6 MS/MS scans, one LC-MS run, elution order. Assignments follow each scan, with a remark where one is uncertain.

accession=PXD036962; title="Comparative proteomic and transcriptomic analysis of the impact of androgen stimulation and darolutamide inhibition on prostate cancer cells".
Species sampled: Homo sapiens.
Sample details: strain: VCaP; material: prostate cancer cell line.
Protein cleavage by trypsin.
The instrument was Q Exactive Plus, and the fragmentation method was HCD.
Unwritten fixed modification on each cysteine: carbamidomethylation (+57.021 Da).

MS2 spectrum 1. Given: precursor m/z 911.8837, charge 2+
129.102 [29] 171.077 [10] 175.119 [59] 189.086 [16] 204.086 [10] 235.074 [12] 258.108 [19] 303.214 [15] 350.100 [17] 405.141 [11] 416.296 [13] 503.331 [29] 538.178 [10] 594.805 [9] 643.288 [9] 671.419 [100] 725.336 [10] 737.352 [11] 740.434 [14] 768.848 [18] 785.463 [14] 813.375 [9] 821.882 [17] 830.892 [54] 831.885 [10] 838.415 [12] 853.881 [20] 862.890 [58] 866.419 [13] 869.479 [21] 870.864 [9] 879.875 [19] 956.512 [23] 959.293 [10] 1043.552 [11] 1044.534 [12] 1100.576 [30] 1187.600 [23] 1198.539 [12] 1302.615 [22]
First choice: STSM[+15.9949]DSGSSES[+79.9663]PASLKR
Probability correct: 99%
Mass error: +4.2 ppm
Order not shown by the fragments: S1-T2, S3-D5, G7-E10, P12-A13
Assigned peaks:
671.419	y6
175.119	y1
862.890	precursor-H3PO4^2
1100.576	y11-H3PO4
503.331	y4
956.512	y9-H3PO4
1187.600	y12-H3PO4
1302.615	y13-H3PO4
869.479	y8-H3PO4
879.875	precursor-CH4SO^2
258.108	b3-H2O
768.848	y15-H3PO4^2
350.100	int(SM[+15.9949]D)
189.086	b2
303.214	y2
740.434	y7-H3PO4
416.296	y3
838.415	y7
1198.539	y11
235.074	int(SM[+15.9949])
405.141	b4-H2O
1043.552	y10-H3PO4
725.336	y14-H3PO4^2
171.077	b2-H2O
538.178	b5
643.288	y12^2

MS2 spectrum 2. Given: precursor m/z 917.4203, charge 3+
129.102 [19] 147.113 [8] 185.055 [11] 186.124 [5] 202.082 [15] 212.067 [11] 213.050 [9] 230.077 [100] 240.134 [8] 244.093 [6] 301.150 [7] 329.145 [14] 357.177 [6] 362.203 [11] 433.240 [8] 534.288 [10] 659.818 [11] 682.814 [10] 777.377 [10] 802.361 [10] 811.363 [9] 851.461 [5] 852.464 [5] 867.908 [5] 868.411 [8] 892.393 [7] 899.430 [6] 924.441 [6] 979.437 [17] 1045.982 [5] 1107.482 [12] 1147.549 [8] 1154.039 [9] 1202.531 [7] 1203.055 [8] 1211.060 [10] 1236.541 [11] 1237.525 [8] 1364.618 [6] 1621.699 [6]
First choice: DNVNSENELIEQKEQSDNETAGGTK with an M+1 precursor
Probability correct: 98%
Order not shown by the fragments: D1-N2, S5-E6, N7-E8, E11-Q12, N18-E19, G22-T24
Assigned peaks:
230.077	b2
129.102	y1-H2O
979.437	y10
202.082	a2
329.145	b3
1107.482	y11
212.067	b2-H2O
1236.541	y12
362.203	y4
534.288	y6
1211.060	y22^2
682.814	y13^2
777.377	y8
802.361	y15-H2O^2
811.363	y15^2
213.050	b2-NH3
1154.039	y21^2
868.411	y16^2 isotope
433.240	y5
147.113	y1
1202.531	y22-NH3^2
301.150	a3
892.393	y9
1364.618	y13
1621.699	y15
357.177	int(NEL)
244.093	int(EN)
924.441	y17^2
1045.982	y19^2
867.908	y16^2

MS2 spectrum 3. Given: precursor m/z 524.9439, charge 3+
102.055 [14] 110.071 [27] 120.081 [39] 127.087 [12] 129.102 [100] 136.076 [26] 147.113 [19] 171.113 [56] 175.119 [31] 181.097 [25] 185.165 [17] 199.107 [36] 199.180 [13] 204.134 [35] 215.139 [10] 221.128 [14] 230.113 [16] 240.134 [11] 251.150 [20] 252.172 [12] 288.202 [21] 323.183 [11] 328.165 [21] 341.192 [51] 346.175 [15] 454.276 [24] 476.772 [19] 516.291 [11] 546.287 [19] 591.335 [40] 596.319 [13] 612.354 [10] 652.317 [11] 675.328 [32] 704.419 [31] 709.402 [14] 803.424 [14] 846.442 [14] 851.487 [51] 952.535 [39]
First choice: no peptide assigned

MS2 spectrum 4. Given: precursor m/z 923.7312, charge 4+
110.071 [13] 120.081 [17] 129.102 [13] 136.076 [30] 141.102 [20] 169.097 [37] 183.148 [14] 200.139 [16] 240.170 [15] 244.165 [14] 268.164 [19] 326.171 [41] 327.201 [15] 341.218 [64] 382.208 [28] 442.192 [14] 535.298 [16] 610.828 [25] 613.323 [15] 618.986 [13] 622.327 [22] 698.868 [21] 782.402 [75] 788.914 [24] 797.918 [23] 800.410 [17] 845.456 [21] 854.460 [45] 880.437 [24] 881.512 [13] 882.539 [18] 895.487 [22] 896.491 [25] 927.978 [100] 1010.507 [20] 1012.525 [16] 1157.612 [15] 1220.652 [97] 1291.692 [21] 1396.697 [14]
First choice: NLVAHSPLTSHPAAPTLM[+15.9949]PAVNYAPLDLPGSAEPPK with an M+2 precursor
Probability correct: 75%
Lower-ranked matches: NLVAHSPLTSHPAAPTLM[+15.9949]PAVN[+0.9840]YAPLDLPGSAEPPK with an M+1 precursor - 15%
Deamidation and a 13C precursor both add about 1 Da.
Assigned peaks under the best match:
927.978	b18^2
1220.652	y12
782.402	y8
341.218	y3
854.460	b17^2
326.171	int(PLD)
169.097	int(PA)
136.076	imm Y
382.208	int(PAVN)
610.828	y12^2
896.491	y9 isotope
788.914	b16-H2O^2
797.918	b16^2
895.487	y9
622.327	b6
1291.692	y13
845.456	b17-H2O^2
698.868	b14^2
1010.507	y10
141.102	int(PA-CO)
268.164	int(PAV)
800.410	b23^3
200.139	a2
535.298	b5
1157.612	b11
327.201	b3
442.192	int(PGSAE)
244.165	y2
110.071	imm H
129.102	y1-H2O
618.986	b18^3

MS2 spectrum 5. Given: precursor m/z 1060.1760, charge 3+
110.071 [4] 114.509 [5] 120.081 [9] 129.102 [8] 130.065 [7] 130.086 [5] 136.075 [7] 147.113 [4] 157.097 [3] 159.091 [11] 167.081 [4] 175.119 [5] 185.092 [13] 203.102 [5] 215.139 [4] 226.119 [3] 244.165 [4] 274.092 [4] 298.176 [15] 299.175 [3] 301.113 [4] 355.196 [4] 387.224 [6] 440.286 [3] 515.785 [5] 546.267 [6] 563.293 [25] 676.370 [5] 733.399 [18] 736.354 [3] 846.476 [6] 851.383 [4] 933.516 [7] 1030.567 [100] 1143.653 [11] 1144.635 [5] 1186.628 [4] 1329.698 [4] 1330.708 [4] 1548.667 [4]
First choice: TTLAYGDM[+15.9949]NHEWIGNEWLPSLGLPQYR with an M+1 precursor
Probability correct: 80%
Lower-ranked matches: TTLAYGDM[+15.9949]NHEWIGN[+0.9840]EWLPSLGLPQYR - 5%
Deamidation and a 13C precursor both add about 1 Da.
Assigned peaks under the best match:
1030.567	y9
563.293	y4
733.399	y6
298.176	b3-H2O
185.092	b2-H2O
159.091	imm W
1143.653	y10
933.516	y8
136.075	imm Y
546.267	y4-NH3
387.224	b4
846.476	y7
175.119	y1
515.785	y9^2
676.370	y5
203.102	b2
110.071	imm H
301.113	int(GNE)
1548.667	b13
215.139	int(TL)
355.196	int(PSLG)
226.119	int(PQ)

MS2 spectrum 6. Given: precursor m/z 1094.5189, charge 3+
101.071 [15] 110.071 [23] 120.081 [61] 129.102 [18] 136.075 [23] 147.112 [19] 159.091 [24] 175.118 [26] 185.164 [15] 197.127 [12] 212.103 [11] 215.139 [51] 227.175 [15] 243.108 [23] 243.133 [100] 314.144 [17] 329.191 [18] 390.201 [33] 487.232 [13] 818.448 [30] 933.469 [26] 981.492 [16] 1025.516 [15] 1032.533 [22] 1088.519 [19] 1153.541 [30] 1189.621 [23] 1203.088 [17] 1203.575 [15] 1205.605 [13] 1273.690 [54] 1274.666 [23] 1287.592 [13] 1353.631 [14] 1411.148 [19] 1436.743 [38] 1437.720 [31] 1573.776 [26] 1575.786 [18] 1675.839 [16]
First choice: LEFAN[+0.9840]GGWVMNDEAATHYGAIVDQMTLGLR with an M+1 precursor
Probability correct: 50%
Lower-ranked matches: LEFANGGWVMN[+0.9840]DEAATHYGAIVDQMTLGLR with an M+1 precursor - 35%
Assigned peaks under the best match:
243.133	b2
120.081	imm F
1273.690	y12
215.139	a2
1436.743	y13
390.201	b3
1153.541	y21^2
818.448	y7
175.118	y1
933.469	y8
1573.776	y14
159.091	imm W
110.071	imm H
136.075	imm Y
1032.533	y9
1088.519	precursor-NH3^3
1203.088	y22^2
101.071	imm Q
1287.592	y23-NH3^2